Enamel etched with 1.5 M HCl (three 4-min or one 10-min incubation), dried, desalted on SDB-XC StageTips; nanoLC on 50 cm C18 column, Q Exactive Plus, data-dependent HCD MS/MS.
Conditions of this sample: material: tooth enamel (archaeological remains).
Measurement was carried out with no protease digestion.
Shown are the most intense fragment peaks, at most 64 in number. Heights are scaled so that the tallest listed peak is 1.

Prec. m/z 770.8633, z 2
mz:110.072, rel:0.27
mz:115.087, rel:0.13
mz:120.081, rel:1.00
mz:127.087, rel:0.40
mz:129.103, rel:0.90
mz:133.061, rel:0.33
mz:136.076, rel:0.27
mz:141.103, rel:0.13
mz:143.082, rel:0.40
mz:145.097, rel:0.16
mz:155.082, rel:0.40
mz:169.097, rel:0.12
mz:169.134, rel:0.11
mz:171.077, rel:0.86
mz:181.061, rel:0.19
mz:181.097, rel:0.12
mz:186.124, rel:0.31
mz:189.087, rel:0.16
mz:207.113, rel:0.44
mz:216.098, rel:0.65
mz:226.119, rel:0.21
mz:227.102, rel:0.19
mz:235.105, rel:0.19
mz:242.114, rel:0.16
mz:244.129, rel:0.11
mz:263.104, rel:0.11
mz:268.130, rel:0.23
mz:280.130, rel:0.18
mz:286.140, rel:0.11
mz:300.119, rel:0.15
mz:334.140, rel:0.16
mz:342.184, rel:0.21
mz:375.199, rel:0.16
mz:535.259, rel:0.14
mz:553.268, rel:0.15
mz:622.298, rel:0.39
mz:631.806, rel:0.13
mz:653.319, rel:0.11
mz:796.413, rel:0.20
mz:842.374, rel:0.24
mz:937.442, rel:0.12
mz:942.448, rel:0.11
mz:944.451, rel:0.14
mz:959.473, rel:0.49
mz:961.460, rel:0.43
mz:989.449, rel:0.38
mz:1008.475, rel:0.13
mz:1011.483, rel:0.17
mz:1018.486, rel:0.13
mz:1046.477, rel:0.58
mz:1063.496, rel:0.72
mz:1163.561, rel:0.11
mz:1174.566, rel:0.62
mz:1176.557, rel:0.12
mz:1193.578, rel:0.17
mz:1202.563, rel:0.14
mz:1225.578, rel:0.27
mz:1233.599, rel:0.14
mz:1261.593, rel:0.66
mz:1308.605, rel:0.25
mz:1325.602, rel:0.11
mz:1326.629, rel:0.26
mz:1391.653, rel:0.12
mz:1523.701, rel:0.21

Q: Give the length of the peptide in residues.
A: Number of residues: 13.

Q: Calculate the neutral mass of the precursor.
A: The neutral mass is 1539.712 Da, from (m/z − 1.00728) × 2.

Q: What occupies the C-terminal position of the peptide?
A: N, asparagine.

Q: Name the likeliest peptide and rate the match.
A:
  SQYSRYGFGKSFN [secure, 99%]

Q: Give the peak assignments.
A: 120.081 [imm(F)], 133.061 [y1], 136.076 [imm(Y)], 216.098 [b2], 263.104 [y2-NH3], 280.130 [y2], 535.259 [y5-NH3], 622.298 [b5], 842.374 [b7], 961.460 [a8], 989.449 [b8], 1046.477 [b9], 1174.566 [b10], 1233.599 [a11], 1261.593 [b11], 1308.605 [y11-NH3], 1391.653 [b12-NH3]

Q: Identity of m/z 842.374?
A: For m/z 842.374, the assignment is b7: the first 7 residues (SQYSRYG), charge 1+.

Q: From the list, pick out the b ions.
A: b2, b5, b7, b8, b9, b10 and b11.